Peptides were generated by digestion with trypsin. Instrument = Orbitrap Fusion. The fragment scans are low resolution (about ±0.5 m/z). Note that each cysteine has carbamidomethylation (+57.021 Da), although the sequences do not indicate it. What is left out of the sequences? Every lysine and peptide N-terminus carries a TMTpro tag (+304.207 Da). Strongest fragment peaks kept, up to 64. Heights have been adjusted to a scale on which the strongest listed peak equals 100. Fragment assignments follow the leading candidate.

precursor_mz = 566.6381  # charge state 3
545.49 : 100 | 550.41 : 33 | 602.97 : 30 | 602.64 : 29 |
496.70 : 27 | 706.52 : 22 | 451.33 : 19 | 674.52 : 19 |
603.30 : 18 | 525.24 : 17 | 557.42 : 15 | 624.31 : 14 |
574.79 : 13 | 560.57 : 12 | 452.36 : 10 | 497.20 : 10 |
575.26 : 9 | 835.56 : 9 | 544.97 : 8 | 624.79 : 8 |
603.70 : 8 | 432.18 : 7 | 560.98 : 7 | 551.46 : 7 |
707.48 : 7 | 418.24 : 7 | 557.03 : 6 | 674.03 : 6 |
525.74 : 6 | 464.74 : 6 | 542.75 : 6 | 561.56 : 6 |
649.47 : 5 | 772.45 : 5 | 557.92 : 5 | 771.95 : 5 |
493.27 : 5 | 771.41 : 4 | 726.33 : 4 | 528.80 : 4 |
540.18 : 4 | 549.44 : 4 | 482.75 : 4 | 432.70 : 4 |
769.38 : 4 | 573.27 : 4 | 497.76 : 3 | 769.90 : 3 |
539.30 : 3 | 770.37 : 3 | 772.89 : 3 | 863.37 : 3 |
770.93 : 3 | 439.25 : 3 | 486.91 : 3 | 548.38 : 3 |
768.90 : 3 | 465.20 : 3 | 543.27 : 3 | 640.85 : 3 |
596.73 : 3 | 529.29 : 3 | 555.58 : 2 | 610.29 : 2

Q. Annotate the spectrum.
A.
* 451.33 = y(1)
* 550.41 = y(2)
* 649.47 = y(3)
* 706.52 = y(4)
* 835.56 = y(5)
* 726.33 = b(3)
* 863.37 = b(4)
* 496.70 = b(5)++
* 525.24 = b(6)++
* 574.79 = b(7)++
* 624.31 = b(8)++ or y(8)++
* 551.46 = y(2) 13C
* 707.48 = y(4) 13C

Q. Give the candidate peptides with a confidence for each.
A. M[Oxidation]NCHEGVVK
How sure: confident, 99%
Could also be: none found

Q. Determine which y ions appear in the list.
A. y1, y2, y3, y4 and y5.

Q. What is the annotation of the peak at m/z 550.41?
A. m/z 550.41 represents y(2), namely the last 2 residues (VK), charge 1+.

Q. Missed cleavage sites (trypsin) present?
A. No site was missed.

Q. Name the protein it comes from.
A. Ribonuclease 4 (RAB1, W0UVA6), residues 97 to 105 (shared; other genes: 1).